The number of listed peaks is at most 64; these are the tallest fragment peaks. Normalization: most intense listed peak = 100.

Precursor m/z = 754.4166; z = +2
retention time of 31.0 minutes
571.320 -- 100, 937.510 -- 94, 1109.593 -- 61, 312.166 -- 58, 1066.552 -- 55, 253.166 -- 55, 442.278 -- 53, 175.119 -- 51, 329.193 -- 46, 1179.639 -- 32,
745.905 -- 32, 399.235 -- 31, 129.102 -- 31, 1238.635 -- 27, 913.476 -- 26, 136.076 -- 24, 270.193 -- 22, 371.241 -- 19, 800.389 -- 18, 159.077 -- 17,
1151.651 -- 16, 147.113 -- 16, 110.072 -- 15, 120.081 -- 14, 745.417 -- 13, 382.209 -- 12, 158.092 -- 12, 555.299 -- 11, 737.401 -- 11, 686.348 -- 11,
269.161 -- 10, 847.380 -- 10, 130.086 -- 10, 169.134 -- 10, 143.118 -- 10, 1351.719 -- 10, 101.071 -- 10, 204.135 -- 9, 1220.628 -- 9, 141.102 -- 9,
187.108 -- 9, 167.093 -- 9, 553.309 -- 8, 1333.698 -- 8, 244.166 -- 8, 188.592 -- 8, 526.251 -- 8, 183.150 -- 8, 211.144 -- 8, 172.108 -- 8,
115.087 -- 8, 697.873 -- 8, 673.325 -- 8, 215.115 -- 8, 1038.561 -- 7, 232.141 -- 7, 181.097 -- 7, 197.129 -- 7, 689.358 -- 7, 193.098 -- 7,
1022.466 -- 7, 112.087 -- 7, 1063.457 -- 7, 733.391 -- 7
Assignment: LREPVLNDELPGR (prob. 99%)
Formula: C65H110N20O21 | Theoretical neutral mass: 1506.8154 Da | Backbone bonds with an ion: 11 of 12 | From protein: Dimethylaniline monooxygenase [N-oxide-forming] (FMO1, A0A3Q2H2F7) | Taxon: Equus caballus | Measured neutral mass: 1506.819 Da | Residues whose order the peaks leave open: P4-V5
What each peak is: {"112.09": "imm. R-NH3", "158.09": "y1-NH3", "169.13": "int PV-CO", "175.12": "y1", "183.15": "int LP-CO", "197.13": "int PV", "211.14": "int LP", "215.12": "y2-NH3", "232.14": "y2", "253.17": "b2-NH3", "270.19": "b2", "312.17": "y3-NH3", "329.19": "y3", "371.24": "a3", "382.21": "b3-NH3", "399.24": "b3", "442.28": "y4", "553.31": "y5-H2O", "555.30": "y10(2+)", "571.32": "y5", "686.35": "y6", "689.36": "y12-NH3(2+)", "697.87": "y12(2+)", "745.42": "parent-H2O(2+)", "745.91": "parent-NH3(2+)", "800.39": "y7", "913.48": "y8", "937.51": "b8", "1038.56": "a9", "1066.55": "b9", "1109.59": "y10", "1179.64": "b10", "1220.63": "y11-H2O", "1238.64": "y11"}

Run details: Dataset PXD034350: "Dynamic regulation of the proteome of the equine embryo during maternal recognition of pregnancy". The sample comes from Equus caballus. Embryo samples concentrated on 10K Amicon filters, short SDS-PAGE, in-gel reduction, alkylation, LysC and trypsin digestion; nano-LC on a 50 cm C18 EasySpray column coupled to a Q Exactive HF-X, data-dependent acquisition, MaxQuant analysis. Sample conditions: material: embryo (conceptus). The digestion used trypsin. Precursors were fragmented using HCD.